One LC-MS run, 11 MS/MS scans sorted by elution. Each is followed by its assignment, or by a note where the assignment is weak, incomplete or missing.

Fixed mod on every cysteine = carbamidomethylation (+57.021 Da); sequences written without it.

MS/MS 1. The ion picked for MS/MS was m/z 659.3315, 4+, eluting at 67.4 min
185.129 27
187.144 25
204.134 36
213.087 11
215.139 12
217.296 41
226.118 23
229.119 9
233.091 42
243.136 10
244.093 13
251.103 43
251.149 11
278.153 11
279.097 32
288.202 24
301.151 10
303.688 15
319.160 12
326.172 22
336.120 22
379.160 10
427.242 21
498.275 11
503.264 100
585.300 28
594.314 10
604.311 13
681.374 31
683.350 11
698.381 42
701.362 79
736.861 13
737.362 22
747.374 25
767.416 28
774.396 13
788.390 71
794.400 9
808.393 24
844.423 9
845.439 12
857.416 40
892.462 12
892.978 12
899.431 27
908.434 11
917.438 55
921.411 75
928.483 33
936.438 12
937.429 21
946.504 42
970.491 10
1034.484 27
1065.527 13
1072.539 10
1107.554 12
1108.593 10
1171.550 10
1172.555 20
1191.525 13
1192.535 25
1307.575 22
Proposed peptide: LAGDYVAEQTITTVHLPDDSM(ox)KGR via the M+1 peak (85%)
Formula: C112H181N31O40S; Protein match: Ribonuclease Y (rny, Q8DVK7); Residues: 216-239; Residues the ladder does not order: L1-A2, G3-I11, T12-V14, P17-R24
Ion assignments:
b2+: 185.129
y13++: 736.861
y13++ isotope: 737.362
y8-CH4SO+: 857.416
y8+: 921.411
y9-CH4SO+: 970.491
y9+: 1034.484
y10-CH4SO+: 1107.554
y10+: 1171.550
y10+ isotope: 1172.555

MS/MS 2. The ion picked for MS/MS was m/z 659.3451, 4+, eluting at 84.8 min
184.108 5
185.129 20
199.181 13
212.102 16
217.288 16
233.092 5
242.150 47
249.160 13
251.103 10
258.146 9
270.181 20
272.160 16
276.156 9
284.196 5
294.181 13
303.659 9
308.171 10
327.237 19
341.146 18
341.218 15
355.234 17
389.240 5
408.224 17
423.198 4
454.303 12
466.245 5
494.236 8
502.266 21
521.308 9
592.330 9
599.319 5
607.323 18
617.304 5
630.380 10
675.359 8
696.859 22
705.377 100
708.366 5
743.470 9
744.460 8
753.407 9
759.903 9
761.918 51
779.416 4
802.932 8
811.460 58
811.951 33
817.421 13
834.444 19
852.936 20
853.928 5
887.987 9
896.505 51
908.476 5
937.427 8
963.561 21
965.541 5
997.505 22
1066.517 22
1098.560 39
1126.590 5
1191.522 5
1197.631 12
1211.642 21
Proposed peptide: AGKHGQSITFVAPNEMGYLQIIEK via the M+3 peak (65%) or AGKHGQSITFVAPN(deam)EMGYLQIIEK via the M+2 peak (25%)
A deamidated peptide is hard to tell from a heavier isotope of the unmodified one.
Protein match: DEAD-box ATP-dependent RNA helicase CshA (cshA, A0AAX1K0W5); Residues: 333-356
Ion assignments (first sequence):
y2-H2O+: 258.146
y2+: 276.156
y3+: 389.240
b12++: 599.319
y5+: 630.380
y6+: 743.470
b8+: 779.416
y14++: 802.932
y8+: 963.561
b11+: 1126.590
b12+: 1197.631

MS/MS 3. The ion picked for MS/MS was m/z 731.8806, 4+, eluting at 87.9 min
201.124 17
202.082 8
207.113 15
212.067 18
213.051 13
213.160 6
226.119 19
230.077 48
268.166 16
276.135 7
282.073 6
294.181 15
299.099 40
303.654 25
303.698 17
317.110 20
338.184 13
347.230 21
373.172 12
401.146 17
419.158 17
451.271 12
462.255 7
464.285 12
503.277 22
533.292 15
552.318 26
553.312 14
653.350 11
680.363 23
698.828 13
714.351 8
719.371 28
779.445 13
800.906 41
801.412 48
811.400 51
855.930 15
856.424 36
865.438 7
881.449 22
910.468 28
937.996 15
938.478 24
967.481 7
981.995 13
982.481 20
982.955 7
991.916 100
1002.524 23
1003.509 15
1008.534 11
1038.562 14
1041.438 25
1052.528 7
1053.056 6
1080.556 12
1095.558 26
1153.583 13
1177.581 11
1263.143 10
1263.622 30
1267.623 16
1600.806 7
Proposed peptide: VVSIGDYSVELCGGTHLKNTSEIGIFK via the M+1 peak (90%)
Formula: C129H207N33O42S; Protein match: Alanine--tRNA ligase (alaS, Q8CWY0); Residues: 658-684; Residues the ladder does not order: V1-I4, G5-Y7, S8-V9, C12-K18, N19-I23, G24-I25, F26-K27
Ion assignments:
b3-H2O+: 268.166
y2+: 294.181
y4+: 464.285
y16++: 881.449
y17++: 937.996
y18++: 1002.524
y9+: 1008.534
y20++: 1095.558
y23++: 1263.143

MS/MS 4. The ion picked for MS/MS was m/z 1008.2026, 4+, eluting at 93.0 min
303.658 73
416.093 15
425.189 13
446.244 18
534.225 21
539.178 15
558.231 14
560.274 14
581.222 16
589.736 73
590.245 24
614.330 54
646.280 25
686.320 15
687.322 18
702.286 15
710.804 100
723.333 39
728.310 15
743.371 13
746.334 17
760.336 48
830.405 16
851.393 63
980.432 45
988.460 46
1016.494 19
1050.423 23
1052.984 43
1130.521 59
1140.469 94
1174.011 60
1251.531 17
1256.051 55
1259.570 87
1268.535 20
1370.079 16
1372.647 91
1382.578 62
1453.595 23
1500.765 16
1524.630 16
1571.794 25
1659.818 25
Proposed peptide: GAENWMHSHQIEVYNEEN(deam)SDSAKLENCLEYLYR (80%) or GAENWMHSHQIEVYNEENSDSAKLENCLEYLYR via the M+1 peak (5%)
A deamidated peptide is hard to tell from a heavier isotope of the unmodified one.
Protein match: Glutamate synthase large subunit (gltB, A0AAX1K0V6); Residues: 259-291
Ion assignments (first sequence):
b5+: 558.231
b10-NH3++: 581.222
b10++: 589.736
y4+: 614.330
b11++: 646.280
b12-NH3++: 702.286
b12++: 710.804
y5+: 743.371
b13++: 760.336
y16++: 988.460
y7+: 1016.494
b9+: 1050.423
y17++: 1052.984
y8+: 1130.521
y20++: 1256.051
y9+: 1259.570
y10+: 1372.647
y11+: 1500.765
y12+: 1571.794

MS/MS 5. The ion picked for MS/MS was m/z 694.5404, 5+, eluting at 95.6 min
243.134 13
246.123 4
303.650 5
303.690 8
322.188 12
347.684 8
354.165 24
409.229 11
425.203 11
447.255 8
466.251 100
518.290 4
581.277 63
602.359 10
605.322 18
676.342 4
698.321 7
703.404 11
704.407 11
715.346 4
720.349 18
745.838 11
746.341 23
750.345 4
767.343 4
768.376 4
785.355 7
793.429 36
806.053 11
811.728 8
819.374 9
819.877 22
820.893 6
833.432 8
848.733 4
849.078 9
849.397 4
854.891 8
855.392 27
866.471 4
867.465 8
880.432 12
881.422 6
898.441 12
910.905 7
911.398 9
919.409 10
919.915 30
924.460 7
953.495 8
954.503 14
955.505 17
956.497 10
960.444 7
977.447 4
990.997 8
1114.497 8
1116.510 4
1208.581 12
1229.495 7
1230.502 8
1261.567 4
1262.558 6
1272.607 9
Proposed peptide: ALHDNFSIKEGLMTTIHAYTGDQMVLDGPHR via the M+1 peak (85%) or ALHDNFSIKEGLMTTIHAYTGDQ(deam)MVLDGPHR (5%)
A deamidated peptide is hard to tell from a heavier isotope of the unmodified one.
Formula: C151H235N43O47S2; Protein match: Glyceraldehyde-3-phosphate dehydrogenase (gapC, Q8DVV3); Residues: 164-194; Residues the ladder does not order: A1-H3, D4-F6, K9-D22, P29-R31
Ion assignments (first sequence):
b3+: 322.188
y6++: 347.684
y3+: 409.229
y4+: 466.251
y5+: 581.277
b6+: 698.321
b13-NH3++: 720.349
b7-H2O+: 767.343
b7+: 785.355
y7+: 793.429
b22+++: 806.053
b8-H2O+: 880.432
b8+: 898.441
y8+: 924.460
b22++: 1208.581
b23++: 1272.607

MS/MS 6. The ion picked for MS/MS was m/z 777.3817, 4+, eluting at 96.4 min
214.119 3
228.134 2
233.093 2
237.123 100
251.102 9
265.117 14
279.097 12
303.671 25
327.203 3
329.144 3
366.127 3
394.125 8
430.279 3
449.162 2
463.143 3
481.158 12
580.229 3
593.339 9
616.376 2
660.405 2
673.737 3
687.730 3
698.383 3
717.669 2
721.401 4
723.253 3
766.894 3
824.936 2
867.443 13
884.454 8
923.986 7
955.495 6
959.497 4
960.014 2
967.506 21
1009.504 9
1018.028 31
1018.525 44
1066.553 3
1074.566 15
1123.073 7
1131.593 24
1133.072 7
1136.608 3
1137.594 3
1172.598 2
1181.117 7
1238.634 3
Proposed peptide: TYSDYDVNLTSLSNHYQQLNASIFRR via the M+1 peak (90%)
Formula: C136H205N39O45; Residues the ladder does not order: T1-Y2, S3-Y5, S13-N14, Y16-R26
Ion assignments:
int. VN: 214.119
int. NL: 228.134
int. YS-H2O: 233.093
a2+: 237.123
int. YS: 251.102
b2+: 265.117
int. DY: 279.097
int. VNL: 327.203
int. DVN: 329.144
int. YSD: 366.127
int. DYD: 394.125
b4-H2O+: 449.162
int. SDYD: 481.158
y5-H2O+: 660.405
y11++: 698.383
y12++: 766.894
y14++: 867.443
y15++: 923.986
y16++: 967.506
y17-NH3++: 1009.504
y17++: 1018.028
y17++ isotope: 1018.525
y18++: 1074.566
y19-NH3++: 1123.073
y19++: 1131.593
y20-NH3++: 1172.598
y20++: 1181.117
y21++: 1238.634

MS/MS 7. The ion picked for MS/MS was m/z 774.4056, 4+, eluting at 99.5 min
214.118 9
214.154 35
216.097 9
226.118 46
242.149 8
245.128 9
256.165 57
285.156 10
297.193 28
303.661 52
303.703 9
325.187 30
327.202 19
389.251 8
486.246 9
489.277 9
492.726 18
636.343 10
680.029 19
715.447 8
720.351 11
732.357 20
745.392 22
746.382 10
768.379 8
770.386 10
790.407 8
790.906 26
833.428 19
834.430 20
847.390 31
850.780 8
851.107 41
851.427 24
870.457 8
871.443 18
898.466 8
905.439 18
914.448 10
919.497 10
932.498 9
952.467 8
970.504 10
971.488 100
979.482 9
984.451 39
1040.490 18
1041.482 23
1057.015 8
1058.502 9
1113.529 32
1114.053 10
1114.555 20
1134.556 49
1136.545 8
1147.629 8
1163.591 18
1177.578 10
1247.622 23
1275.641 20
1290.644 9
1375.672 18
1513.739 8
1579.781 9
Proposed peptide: AAIAAFPGAVLEDDIKHQIYPQ(deam)AANAVGSR (65%) or AAIAAFPGAVLEDDIKHQIYPQAAN(deam)AVGSR (20%)
The fragments leave the site open.
Protein match: Aspartate-semialdehyde dehydrogenase (asd, P10539); Residues: 271-300
Ion assignments (first sequence):
int. PGA: 226.118
y2-NH3+: 245.128
b3+: 256.165
int. NAV: 285.156
int. PGAV: 325.187
b4+: 327.202
y10++: 486.246
y5+: 489.277
y8+: 745.392
y10+: 971.488
y19++: 1057.015
y11+: 1134.556
y12+: 1247.622
y24++: 1275.641

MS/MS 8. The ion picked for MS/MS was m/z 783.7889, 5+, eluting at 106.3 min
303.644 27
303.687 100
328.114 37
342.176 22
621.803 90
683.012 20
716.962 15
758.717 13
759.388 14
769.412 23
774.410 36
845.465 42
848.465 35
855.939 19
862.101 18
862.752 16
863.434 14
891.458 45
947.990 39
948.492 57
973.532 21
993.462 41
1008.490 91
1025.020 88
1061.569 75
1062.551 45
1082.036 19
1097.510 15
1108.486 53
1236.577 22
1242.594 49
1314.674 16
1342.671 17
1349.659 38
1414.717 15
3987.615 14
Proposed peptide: IKENGLNPDDYAFYLDLRQYGSVPHCGFGLGLER via the M+1 peak (45%) or IKEN(deam)GLNPDDYAFYLDLRQYGSVPHCGFGLGLER (10%)
A deamidated peptide is hard to tell from a heavier isotope of the unmodified one.
Ion assignments (first sequence):
int. PDD: 328.114
y11++: 621.803
y20+++: 758.717
b7+: 769.412
y7-NH3+: 774.410
y8+: 848.465
y22+++: 862.101
y9+: 1008.490
y11+: 1242.594

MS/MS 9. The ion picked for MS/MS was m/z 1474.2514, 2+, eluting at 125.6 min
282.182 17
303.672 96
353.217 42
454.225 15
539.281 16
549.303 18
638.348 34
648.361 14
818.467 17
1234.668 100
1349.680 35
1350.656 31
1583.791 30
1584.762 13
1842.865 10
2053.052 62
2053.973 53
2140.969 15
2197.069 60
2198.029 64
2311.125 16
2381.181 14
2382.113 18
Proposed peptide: VGEPAIAIGSPLGSDYAN(deam)SVTEGIVSSLSR (90%)
Formula: C127H207N33O47; Protein match: Trypsin-like peptidase domain-containing protein (IGS65_007600, A0AAX1K1I7); Residues: 182-211; Residues the ladder does not order: V1-A5, G9-L12, G13-D15, Y16-A17, S19-E22, G23-I24, S26-R30
Ion assignments:
int. PAI: 282.182
int. PAIA: 353.217
b5+: 454.225
y5+: 549.303
b7+: 638.348
y6+: 648.361
y8+: 818.467
y12+: 1234.668
y13+: 1349.680
y15+: 1583.791
y18+: 1842.865
y22+: 2197.069
y24+: 2381.181

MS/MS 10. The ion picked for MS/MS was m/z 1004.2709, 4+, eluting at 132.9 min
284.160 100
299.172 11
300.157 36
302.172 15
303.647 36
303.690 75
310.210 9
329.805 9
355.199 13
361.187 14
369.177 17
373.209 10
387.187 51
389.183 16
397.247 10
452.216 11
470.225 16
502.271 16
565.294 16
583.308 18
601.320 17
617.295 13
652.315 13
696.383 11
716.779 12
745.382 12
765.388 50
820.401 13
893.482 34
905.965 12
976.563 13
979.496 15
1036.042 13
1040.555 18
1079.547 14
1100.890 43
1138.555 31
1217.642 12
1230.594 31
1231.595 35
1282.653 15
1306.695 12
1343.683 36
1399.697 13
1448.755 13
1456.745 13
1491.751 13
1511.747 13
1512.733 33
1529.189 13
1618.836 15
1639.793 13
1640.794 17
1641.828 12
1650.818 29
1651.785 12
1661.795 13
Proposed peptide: ITSIADIPAGYIDKENELIFGIQN(deam)DELFKLNFM(ox)PK (60%) or ITSIADIPAGYIDKENELIFGIQ(deam)NDELFKLNFM(ox)PK (25%)
The fragments leave the site open.
Ion assignments (first sequence):
b3-H2O+: 284.160
int. GIQ: 299.172
int. IAD: 300.157
b3+: 302.172
int. TSIA: 373.209
int. SIAD: 387.187
int. PAGY: 389.183
b4-H2O+: 397.247
int. PAGYI: 502.271
b6-H2O+: 583.308
b6+: 601.320
int. PAGYID: 617.295
y5+: 652.315
b7-H2O+: 696.383
y6+: 765.388
y7+: 893.482
y15++: 905.965
y8-CH4SO+: 976.563
y16++: 979.496
y17++: 1036.042
y8+: 1040.555
y28+++: 1100.890
y24++: 1456.745
y12+: 1512.733
y28-CH4SO++: 1618.836
y13+: 1640.794
y28-H2O++: 1641.828
y28++: 1650.818

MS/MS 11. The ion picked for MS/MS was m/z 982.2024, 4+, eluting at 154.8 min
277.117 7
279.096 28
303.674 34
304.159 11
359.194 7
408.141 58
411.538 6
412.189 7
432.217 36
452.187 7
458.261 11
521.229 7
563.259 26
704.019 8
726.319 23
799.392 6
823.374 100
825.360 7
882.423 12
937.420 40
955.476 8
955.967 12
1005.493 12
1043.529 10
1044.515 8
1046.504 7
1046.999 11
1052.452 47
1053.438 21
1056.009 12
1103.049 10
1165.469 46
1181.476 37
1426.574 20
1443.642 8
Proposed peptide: TKEVN(deam)AESALKEVTDM(ox)FVTLFENMEDNPYMQER (85%)
Formula: C168H261N41O61S3; Protein match: Phosphoenolpyruvate-protein phosphotransferase (ptsI, P45595); Residues: 96-128; Residues the ladder does not order: T1-E3, N5-L10, K11-M16, L20-E22, N23-M24, E32-R33
Ion assignments:
int. FE: 277.117
y2+: 304.159
b3+: 359.194
y6++: 412.189
y3+: 432.217
b4+: 458.261
y4+: 563.259
y5+: 726.319
y6+: 823.374
b16++: 882.423
y7+: 937.420
b17++: 955.967
b18++: 1005.493
b10+: 1044.515
b19-H2O++: 1046.999
y8+: 1052.452
b19++: 1056.009
y9+: 1181.476
y11+: 1426.574

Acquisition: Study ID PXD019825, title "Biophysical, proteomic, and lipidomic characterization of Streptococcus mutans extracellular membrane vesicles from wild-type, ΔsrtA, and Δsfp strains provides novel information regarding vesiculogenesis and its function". The biological material was derived from Streptococcus mutans serotype C. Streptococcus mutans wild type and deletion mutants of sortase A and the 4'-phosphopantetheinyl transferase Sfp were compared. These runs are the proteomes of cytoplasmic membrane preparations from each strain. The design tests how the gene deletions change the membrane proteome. Sample details: material: cytoplasmic membrane; medium: Terleckyj defined medium; genotype: wild type. The enzyme used for digestion was trypsin. These spectra were measured on Q Exactive HF.